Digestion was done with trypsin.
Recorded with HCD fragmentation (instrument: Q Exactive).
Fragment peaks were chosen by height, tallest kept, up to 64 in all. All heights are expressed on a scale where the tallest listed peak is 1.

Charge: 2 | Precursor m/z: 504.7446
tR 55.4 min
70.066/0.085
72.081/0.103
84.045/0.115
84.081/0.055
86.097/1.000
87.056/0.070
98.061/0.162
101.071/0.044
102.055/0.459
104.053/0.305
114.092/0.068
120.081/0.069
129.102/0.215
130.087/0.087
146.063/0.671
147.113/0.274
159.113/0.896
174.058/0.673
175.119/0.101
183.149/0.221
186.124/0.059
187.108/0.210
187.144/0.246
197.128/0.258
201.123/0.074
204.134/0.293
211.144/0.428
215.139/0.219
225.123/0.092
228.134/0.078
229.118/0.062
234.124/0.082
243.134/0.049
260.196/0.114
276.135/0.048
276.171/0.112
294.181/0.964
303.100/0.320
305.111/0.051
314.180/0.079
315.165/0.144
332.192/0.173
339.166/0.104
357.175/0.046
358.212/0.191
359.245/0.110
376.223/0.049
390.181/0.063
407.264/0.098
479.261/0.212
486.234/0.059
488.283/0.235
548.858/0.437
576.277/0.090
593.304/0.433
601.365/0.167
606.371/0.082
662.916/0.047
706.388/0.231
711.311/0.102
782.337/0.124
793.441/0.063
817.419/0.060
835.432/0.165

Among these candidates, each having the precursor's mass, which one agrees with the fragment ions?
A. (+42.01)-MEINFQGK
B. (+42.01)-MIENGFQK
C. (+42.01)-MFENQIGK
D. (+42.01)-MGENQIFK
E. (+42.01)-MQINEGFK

(+42.01)-MEINFQGK (A). Counting the matched b and y ions gives 9 for A, 5 for B, 4 for C, 5 for D and 4 for E.

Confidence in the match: 0.99
Fragment matches:
147.113	y1
204.134	y2
332.192	y3
479.261	y4
593.304	y5
706.388	y6
835.432	y7
174.058	b1
303.100	b2
129.102	y1-H2O
130.087	y1-NH3
186.124	y2-H2O
187.108	y2-NH3
314.180	y3-H2O
315.165	y3-NH3
576.277	y5-NH3
817.419	y7-H2O
146.063	a1
215.139	int(EI-CO)
225.123	int(EI-H2O)
228.134	int(IN)
243.134	int(EI)
276.135	int(FQ)
339.166	int(EIN-H2O)
357.175	int(EIN)
84.045	imm. E-H2O
84.081	imm. K-NH3
86.097	imm. L/I
87.056	imm. N
101.071	imm. Q
102.055	imm. E
104.053	imm. M
120.081	imm. F